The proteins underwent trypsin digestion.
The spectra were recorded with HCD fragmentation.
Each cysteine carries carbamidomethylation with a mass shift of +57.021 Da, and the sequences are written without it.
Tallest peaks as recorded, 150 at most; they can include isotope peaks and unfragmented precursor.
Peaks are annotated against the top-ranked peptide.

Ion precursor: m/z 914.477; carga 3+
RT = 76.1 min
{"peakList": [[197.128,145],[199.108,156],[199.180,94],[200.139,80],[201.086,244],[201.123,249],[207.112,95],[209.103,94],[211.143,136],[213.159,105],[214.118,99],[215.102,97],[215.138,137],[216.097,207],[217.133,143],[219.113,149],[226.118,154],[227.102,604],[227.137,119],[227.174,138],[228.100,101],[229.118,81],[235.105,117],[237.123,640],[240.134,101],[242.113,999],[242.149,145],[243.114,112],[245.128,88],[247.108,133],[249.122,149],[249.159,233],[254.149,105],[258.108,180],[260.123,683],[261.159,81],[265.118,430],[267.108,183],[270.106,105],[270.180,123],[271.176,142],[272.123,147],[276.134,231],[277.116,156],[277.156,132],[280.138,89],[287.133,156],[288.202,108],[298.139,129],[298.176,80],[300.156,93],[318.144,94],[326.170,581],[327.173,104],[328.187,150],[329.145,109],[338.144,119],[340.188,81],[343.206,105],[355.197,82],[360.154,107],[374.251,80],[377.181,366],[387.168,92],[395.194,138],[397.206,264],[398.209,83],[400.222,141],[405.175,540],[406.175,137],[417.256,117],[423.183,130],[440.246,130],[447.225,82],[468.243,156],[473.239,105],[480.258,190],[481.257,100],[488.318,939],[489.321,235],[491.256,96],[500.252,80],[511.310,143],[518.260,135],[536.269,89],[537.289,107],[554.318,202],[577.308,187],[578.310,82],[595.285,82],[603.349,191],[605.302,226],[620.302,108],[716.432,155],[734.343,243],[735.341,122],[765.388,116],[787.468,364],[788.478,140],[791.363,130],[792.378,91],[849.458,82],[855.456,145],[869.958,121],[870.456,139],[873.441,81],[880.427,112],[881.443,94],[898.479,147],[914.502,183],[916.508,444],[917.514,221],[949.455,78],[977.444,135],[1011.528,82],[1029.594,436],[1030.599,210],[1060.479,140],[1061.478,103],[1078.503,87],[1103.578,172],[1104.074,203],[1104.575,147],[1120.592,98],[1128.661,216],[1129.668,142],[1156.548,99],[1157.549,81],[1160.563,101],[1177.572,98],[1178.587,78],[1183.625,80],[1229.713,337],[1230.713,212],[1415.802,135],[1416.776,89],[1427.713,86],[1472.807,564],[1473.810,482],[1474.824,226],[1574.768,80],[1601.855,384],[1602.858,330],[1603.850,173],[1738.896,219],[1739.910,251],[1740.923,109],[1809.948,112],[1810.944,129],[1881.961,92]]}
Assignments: 288.202 [y2]; 488.318 [y4]; 603.349 [y5]; 716.432 [y6]; 787.468 [y7]; 916.508 [y8]; 1029.594 [y9]; 1128.661 [y10]; 1229.713 [y11]; 1415.802 [y12]; 1472.807 [y13]; 1601.855 [y14]; 1738.896 [y15]; 869.958 [y15^2]; 1809.948 [y16]; 1103.578 [y20^2]; 260.123 [b3]; 423.183 [b4]; 536.269 [b5]; 271.176 [y2-17]; 242.113 [b3-18]; 405.175 [b4-18]; 518.260 [b5-18]; 395.194 [a4]; 242.149 [int VAA]; 280.138 [int AAH]; 300.156 [int EVA]; 326.170 [int PEV]; 338.144 [int AHE]; 340.188 [int LPE]; 397.206 [int PEVA]; 468.243 [int PEVAA]; 605.302 [int PEVAAH]; 243.114 [b3-18 13C]; 327.173 [int PEV 13C]; 398.209 [int PEVA 13C]; 406.175 [b4-18 13C]; 489.321 [y4 13C]; 788.478 [y7 13C]; 870.456 [y15^2 13C]; 917.514 [y8 13C]; 1030.599 [y9 13C]; 1104.074 [y20^2 13C]; 1104.575 [y20^2 13C2]; 1129.668 [y10 13C]; 1230.713 [y11 13C]; 1473.810 [y13 13C]; 1474.824 [y13 13C2]; 1602.858 [y14 13C]; 1603.850 [y14 13C2]; 1739.910 [y15 13C]; 1740.923 [y15 13C2]; 1810.944 [y16 13C]
Assignment: SATYLPEVAAHEGWTVIEAIDSLIR (99%)
Intensity explained: 50%; Bonds covered: 17 of 24; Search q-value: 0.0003; Residues whose order the peaks leave open: S1-T3, P6-A9, S22-L23, I24-R25